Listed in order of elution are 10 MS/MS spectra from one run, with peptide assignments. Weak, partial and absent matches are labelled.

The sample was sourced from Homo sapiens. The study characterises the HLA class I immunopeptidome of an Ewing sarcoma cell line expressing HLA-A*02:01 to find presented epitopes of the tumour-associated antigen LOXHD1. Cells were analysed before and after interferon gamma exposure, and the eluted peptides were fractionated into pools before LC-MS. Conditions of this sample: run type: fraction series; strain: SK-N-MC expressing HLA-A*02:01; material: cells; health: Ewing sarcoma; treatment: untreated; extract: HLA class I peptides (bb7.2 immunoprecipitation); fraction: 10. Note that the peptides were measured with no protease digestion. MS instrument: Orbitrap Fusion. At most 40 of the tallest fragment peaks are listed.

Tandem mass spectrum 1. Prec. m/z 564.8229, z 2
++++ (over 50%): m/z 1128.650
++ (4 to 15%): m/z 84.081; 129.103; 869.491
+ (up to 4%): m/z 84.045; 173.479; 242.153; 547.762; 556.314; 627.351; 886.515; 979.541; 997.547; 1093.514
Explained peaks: 627.351 b5; 869.491 b7; 997.547 b8; 979.541 b8-18; 556.314 p-17(2+); 84.045 imm E-18; 84.081 imm K-17
Candidate: KLQQENKQL
P(correct): 90%
Elemental formula: C48H85N15O16; Explained intensity: 13%; Organism: Homo sapiens

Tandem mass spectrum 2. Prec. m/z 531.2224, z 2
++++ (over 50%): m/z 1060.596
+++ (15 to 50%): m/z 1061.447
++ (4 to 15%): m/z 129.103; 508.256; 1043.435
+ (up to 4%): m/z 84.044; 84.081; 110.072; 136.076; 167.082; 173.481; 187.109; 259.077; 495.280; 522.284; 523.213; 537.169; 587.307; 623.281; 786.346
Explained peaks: 187.109 y2; 508.256 y5; 623.281 y6; 786.346 y7; 259.077 b2-17; 537.169 b4-17; 84.044 imm Q-17; 110.072 imm H; 136.076 imm Y
Candidate: QM[Oxidation]YDPSHPA
P(correct): 90%
Elemental formula: C45H64N12O16S; Explained intensity: 10%; Organism: Homo sapiens

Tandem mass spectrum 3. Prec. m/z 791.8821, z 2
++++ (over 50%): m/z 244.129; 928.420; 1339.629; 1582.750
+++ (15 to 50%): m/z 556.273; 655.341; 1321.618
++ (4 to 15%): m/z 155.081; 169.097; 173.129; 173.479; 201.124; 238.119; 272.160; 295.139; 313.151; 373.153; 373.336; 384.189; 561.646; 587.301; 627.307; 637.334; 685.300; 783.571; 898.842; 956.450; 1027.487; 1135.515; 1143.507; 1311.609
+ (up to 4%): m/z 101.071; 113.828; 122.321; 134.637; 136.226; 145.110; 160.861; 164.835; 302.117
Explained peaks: 244.129 y3; 556.273 y6; 627.307 y7; 928.420 y10; 1143.507 y12; 1311.609 y14; 201.124 b2; 272.160 b3; 655.341 b7; 956.450 b10; 1027.487 b11; 1339.629 b14; 637.334 b7-18; 1321.618 b14-18; 173.129 a2; 1582.750 p; 155.081 int PG; 169.097 int AP; 295.139 int SQP-18; 302.117 int PGM[Oxidation]; 313.151 int SQP; 373.153 int PGM[Oxidation]A; 384.189 int PASQ; 101.071 imm Q
Candidate: TVAPASQPGM[Oxidation]APSQPGA
P(correct): 90%
Elemental formula: C66H107N19O24S; Explained intensity: 86%; Organism: Homo sapiens

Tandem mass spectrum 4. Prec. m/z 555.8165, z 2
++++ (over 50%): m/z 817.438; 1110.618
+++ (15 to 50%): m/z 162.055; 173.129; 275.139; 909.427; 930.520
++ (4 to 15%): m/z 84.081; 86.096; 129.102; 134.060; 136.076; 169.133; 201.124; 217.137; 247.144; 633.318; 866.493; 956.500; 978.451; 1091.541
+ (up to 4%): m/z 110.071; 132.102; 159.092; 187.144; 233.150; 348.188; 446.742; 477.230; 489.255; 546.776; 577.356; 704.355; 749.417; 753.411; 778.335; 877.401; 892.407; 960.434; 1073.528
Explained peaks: 753.411 y6; 866.493 y7; 217.137 a2; 1110.618 p; 84.081 imm K-17; 86.096 imm L/I; 136.076 imm Y
Candidate: LMLKDYTKV
P(correct): 90%
Elemental formula: C51H87N11O14S; Explained intensity: 33%; Organism: Homo sapiens

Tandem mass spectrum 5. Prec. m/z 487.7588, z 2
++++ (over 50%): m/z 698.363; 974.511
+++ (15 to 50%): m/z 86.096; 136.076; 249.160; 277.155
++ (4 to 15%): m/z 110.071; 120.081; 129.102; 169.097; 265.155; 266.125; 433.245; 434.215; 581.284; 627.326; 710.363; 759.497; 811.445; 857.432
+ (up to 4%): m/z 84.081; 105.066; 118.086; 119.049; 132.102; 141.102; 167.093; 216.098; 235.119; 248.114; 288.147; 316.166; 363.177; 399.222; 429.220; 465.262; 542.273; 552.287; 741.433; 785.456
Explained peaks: 118.086 y1; 265.155 y2; 433.245 y4; 627.326 y6; 698.363 y7; 811.445 y8; 277.155 b2; 542.273 b5; 710.363 b7; 857.432 b8; 429.220 b8(2+); 249.160 a2; 974.511 p; 141.102 int PA-28; 169.097 int PA; 235.119 int HP; 266.125 int AGH; 316.166 int PAF; 363.177 int AGHP; 86.096 imm L/I; 110.071 imm H; 120.081 imm F; 136.076 imm Y
Candidate: YIAGHPAFV
P(correct): 99%
Elemental formula: C48H67N11O11; Explained intensity: 88%; Organism: Homo sapiens

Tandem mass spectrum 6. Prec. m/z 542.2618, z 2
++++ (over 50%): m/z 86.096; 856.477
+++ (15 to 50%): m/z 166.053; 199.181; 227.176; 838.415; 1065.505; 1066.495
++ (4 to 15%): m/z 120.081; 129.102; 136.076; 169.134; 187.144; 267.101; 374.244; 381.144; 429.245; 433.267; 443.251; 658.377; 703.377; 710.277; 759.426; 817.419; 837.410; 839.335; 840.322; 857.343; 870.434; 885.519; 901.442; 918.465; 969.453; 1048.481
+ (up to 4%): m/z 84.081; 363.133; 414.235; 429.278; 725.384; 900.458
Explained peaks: 166.053 y1; 267.101 y2; 381.144 y3; 710.277 y6; 857.343 y7; 227.176 b2; 374.244 b3; 703.377 b6; 817.419 b7; 918.465 b8; 363.133 y3-18; 839.335 y7-18; 840.322 y7-17; 900.458 b8-18; 901.442 b8-17; 199.181 a2; 86.096 imm L/I; 120.081 imm F
Candidate: ILFSNQNTM[Oxidation]
P(correct): 99%
Elemental formula: C46H74N12O16S; Explained intensity: 45%; Organism: Homo sapiens

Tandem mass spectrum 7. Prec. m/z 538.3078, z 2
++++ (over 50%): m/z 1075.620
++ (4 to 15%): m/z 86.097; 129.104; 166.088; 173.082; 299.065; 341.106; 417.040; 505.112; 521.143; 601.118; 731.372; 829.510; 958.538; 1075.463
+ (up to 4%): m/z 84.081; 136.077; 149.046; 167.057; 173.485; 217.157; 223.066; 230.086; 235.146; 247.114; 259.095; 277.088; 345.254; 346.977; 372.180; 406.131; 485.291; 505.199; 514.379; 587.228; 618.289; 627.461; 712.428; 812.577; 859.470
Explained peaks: 217.157 y2; 345.254 y3; 829.510 y7; 247.114 b2; 505.199 b4; 618.289 b5; 731.372 b6; 859.470 b7; 958.538 b8; 1075.620 p; 84.081 imm K-17; 86.097 imm L/I
Candidate: VM[Oxidation]EELLKVV
P(correct): 99%
Elemental formula: C48H86N10O15S; Explained intensity: 53%; Organism: Homo sapiens

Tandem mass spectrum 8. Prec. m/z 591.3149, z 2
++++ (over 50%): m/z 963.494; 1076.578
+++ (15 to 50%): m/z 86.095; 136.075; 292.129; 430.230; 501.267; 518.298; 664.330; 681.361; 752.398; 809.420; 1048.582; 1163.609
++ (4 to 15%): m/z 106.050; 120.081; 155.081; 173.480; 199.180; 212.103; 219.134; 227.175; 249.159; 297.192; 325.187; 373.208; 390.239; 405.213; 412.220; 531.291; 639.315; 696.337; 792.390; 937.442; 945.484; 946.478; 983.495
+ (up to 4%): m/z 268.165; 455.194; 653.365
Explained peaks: 106.050 y1; 219.134 y2; 373.208 y4; 430.230 y5; 501.267 y6; 664.330 y7; 792.390 y8; 227.175 b2; 390.239 b3; 518.298 b4; 681.361 b5; 752.398 b6; 809.420 b7; 963.494 b9; 1076.578 b10; 412.220 y5-18; 937.442 y9-18; 945.484 b9-18; 199.180 a2; 653.365 a5; 1048.582 a10; 155.081 int GP; 212.103 int GPG; 268.165 int PGL; 292.129 int YQ; 325.187 int GPGL; 405.213 int LYQ; 455.194 int YQY; 86.095 imm L/I; 136.075 imm Y
Candidate: ILYQYAGPGLS
P(correct): 99%
Elemental formula: C56H84N12O16; Explained intensity: 87%; Organism: Homo sapiens

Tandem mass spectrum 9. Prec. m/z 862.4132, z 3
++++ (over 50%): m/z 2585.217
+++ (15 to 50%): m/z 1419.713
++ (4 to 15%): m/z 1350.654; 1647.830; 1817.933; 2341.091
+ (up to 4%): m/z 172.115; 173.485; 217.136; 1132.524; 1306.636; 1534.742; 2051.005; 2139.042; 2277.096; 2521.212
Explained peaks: 1419.713 y12; 1534.742 y13; 1647.830 y14; 1817.933 y16; 2139.042 y19; 2341.091 y21; 2277.096 y21-64; 217.136 a2; 2585.217 p
Candidate: MLSDSSM[Oxidation]GLLDPSVEETFRADRL
P(correct): 70%
Not ruled out: M[Oxidation]LSDSSMGLLDPSVEETFRADRL - 20%
Too few site-determining ions to place the modification firmly.
Organism: Homo sapiens

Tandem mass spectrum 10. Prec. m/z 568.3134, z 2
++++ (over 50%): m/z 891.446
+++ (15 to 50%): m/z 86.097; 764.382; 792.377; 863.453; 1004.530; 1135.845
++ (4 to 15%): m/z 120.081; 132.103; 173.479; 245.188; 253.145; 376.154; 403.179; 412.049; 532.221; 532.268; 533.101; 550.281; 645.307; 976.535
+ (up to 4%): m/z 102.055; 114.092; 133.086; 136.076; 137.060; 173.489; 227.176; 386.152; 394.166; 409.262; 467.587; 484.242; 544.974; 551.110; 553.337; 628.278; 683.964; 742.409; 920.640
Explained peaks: 132.103 y1; 245.188 y2; 403.179 b3; 532.221 b4; 645.307 b5; 792.377 b6; 891.446 b7; 1004.530 b8; 114.092 y1-18; 227.176 y2-18; 386.152 b3-17; 628.278 b5-17; 764.382 a6; 863.453 a7; 976.535 a8; 86.097 imm L/I; 102.055 imm E; 120.081 imm F
Candidate: RMDELFVLI
P(correct): 99%
Elemental formula: C52H86N12O14S; Explained intensity: 74%; Organism: Homo sapiens